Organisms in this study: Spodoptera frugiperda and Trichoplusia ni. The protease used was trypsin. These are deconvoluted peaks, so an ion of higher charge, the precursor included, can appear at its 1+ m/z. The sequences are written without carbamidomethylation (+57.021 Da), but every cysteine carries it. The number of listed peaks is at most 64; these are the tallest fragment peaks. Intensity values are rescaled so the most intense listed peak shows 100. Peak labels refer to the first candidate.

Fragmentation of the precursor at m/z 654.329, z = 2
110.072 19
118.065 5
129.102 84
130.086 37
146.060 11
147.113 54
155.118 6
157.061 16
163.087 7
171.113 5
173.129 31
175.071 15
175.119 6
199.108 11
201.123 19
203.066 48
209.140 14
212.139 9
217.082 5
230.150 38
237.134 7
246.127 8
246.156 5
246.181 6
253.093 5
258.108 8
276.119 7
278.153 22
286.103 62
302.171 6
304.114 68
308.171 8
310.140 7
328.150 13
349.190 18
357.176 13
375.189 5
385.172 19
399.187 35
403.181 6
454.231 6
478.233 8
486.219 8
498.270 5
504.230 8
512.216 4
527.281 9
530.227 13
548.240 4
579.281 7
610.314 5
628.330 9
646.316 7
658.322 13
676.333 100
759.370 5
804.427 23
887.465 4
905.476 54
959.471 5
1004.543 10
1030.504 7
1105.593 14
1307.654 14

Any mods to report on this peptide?
Nope.

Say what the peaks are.
  147.11 y1
  278.15 y2
  349.19 y3
  478.23 y4
  579.28 y5
  676.33 y6
  804.43 y7
  905.48 y8
  1004.54 y9
  1105.59 y10
  203.07 b2
  304.11 b3
  403.18 b4
  504.23 b5
  959.47 b9
  1030.50 b10
  129.10 y1-18
  130.09 y1-17
  658.32 y6-18
  887.47 y8-18
  286.10 b3-18
  385.17 b4-18
  486.22 b5-18
  175.07 a2
  276.12 a3
  375.19 a4
  1307.65 precursor
  171.11 int. PT-28
  173.13 int. TV-28
  199.11 int. PT
  201.12 int. TV
  212.14 int. TK-18
  217.08 int. DT
  230.15 int. TK
  302.17 int. TVT
  310.14 int. PTE-18
  328.15 int. PTE
  399.19 int. PTEA
  530.23 int. PTEAM

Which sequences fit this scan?
SDTVTKPTEAMK [firm]

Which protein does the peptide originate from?
Uncharacterized protein LOC118264006 isoform X1 (LOC118264006, A0A9R0E897, Spodoptera frugiperda), residues 9 to 20; the same sequence is also encoded elsewhere (other genes: 1).

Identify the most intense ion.
Ion y6 is the peak at m/z 676.333: the last 6 residues (PTEAMK), charge 1+.

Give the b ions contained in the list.
b2, b3, b4, b5, b9 and b10.

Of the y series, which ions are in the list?
y1, y2, y3, y4, y5, y6, y7, y8, y9 and y10.